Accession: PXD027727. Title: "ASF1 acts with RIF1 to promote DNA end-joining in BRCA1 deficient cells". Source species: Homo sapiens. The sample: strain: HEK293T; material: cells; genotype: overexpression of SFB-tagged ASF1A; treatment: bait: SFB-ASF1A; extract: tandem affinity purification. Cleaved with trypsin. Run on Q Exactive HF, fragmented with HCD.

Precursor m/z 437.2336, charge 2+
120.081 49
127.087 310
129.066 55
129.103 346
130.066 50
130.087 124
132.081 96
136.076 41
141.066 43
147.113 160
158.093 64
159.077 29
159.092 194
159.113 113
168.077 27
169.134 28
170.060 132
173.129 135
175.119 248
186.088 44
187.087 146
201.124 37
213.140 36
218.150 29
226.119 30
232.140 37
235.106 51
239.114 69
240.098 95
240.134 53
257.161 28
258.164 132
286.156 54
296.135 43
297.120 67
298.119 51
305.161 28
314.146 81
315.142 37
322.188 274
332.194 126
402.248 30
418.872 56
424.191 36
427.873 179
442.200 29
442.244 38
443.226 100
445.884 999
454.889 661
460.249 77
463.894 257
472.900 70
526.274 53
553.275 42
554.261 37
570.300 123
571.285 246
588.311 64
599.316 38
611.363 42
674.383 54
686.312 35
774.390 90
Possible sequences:
* VWQQGQK [very high]
Formula: C39H60N12O11
Error: +2.5 ppm
Cleavages seen: 5 of 6
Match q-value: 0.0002
Fragment annotation: y1 +K 147.113, y3 +GQ 332.194, y4 +Q 460.249, y5 +Q 588.311, y6 +W 774.390, b2 +VW 286.156, y1-H2O 129.103, y1-NH3 130.087, y2-H2O 257.161, y4-H2O 442.244, y4-NH3 443.226, y5-NH3 571.285, a2 258.164, imm(W) 159.092